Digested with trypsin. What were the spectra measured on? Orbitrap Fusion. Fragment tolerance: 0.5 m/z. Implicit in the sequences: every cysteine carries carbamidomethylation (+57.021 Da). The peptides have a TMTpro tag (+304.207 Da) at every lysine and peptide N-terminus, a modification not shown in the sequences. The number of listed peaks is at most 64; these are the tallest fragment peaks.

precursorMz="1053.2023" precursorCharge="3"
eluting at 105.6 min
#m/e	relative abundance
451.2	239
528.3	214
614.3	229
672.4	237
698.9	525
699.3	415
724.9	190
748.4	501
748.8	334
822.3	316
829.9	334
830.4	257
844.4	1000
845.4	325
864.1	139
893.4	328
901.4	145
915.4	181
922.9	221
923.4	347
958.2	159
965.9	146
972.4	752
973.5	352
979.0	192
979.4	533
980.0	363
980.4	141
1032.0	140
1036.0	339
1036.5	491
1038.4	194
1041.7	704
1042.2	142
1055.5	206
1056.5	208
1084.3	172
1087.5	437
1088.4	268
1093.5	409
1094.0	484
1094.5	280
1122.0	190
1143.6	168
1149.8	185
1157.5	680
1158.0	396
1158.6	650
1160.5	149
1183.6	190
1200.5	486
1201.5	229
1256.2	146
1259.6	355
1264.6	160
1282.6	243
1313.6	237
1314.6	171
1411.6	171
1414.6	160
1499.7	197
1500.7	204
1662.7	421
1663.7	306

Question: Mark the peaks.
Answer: 844.4 = y7 | 915.4 = y8 +A | 972.4 = y9 +G | 1087.5 = y10 +D | 1200.5 = y11 +L | 1313.6 = y12 +L | 1499.7 = y13 +W | 1662.7 = y14 +Y | 1056.5 = y18^2 | 1282.6 = y23^2 | 822.3 = b4 | 893.4 = b5 +A | 1160.5 = b8 +PGL | 1259.6 = b9 +V | 698.9 = b10^2 +H | 748.4 = b11^2 +V | 829.9 = b12^2 +Y | 923.4 = b13^2 +W | 979.4 = b14^2 +L | 1036.5 = b15^2 +L | 1094.0 = b16^2 +D | 1122.0 = b17^2 +G | 1157.5 = b18^2 +A | 1183.6 = y11-17 | 1084.3 = y19^2 or b16-18^2 | 845.4 = y7 isotope | 973.5 = y9 isotope | 1088.4 = y10 isotope | 1201.5 = y11 isotope | 1314.6 = y12 isotope | 1500.7 = y13 isotope | 1663.7 = y14 isotope

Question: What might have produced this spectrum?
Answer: CEVEAPGLVHVYWLLDGAPVQDTER
Conf.: 99%

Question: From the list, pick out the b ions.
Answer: b4, b5, b8, b9, b10, b11, b12, b13, b14, b15, b16, b17 and b18.

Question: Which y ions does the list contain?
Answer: y7, y8, y9, y10, y11, y12, y13, y14, y18 and y23.

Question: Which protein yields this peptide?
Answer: Inactive tyrosine-protein kinase 7 (PTK7, F7G3Z5), residues 61 to 85.

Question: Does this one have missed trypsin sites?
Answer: Count: 0.